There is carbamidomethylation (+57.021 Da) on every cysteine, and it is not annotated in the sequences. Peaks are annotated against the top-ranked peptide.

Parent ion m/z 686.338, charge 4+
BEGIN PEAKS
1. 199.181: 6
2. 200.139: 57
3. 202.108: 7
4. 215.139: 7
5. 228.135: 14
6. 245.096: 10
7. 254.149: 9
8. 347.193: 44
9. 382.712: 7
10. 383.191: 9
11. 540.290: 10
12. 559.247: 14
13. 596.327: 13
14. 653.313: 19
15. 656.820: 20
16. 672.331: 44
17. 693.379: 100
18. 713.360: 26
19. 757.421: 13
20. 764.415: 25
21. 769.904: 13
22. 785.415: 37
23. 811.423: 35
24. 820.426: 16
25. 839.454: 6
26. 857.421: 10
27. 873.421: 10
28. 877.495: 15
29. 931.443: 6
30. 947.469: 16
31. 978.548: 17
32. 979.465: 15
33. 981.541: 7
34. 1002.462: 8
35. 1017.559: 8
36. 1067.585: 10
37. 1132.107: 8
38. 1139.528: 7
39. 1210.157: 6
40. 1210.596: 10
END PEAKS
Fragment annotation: 540.290 -> y4; 873.421 -> y7 +FAD; 1002.462 -> y8 +E; 1139.528 -> y9 +H; 857.421 -> y14++; 979.465 -> y16++ +PM(+15.99); 653.313 -> y16+++; 559.247 -> b5; 672.331 -> b6 +L; 785.415 -> b7 +L; 947.469 -> y16-CH4SO++; 757.421 -> a7
Peptide matches:
1. SREDALLPM(+15.99)YLQVAHEFADLHDR (prob. 0.90)
Modifications: oxidation on M9
Chemical formula: C120H184N34O38S
Monoisotopic mass: 2741.3231 Da
Bond coverage: 8 of 22
Protein match: Acetyl-CoA carboxylase, partial (ACC, D7FZG6)
Position in protein: 911-933
Organism: Ectocarpus siliculosus
Neutral mass: 2741.323 Da
Stretches of unproven order: S1-A5, P8-M9, Y10-A14, F17-D19, L20-R23
Probably co-isolated: NLPGVETACVDRLNLLTLAPGGHIGR, charge 4, m/z 686.62; its peaks: 228.135 -> b2; 596.327 -> y6; 693.379 -> y7; 764.415 -> y8; 877.495 -> y9; 978.548 -> y10

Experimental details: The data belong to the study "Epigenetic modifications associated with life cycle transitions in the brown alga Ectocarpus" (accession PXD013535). Sample from Ectocarpus siliculosus. Conditions of this sample: strain: Ec32; material: histones from isolated nuclei; extract: acid-extracted histones, SDS-PAGE gel band, protease digest. The digestion used trypsin. The measurements used Q Exactive HF-X as the mass spectrometer and HCD for fragmentation.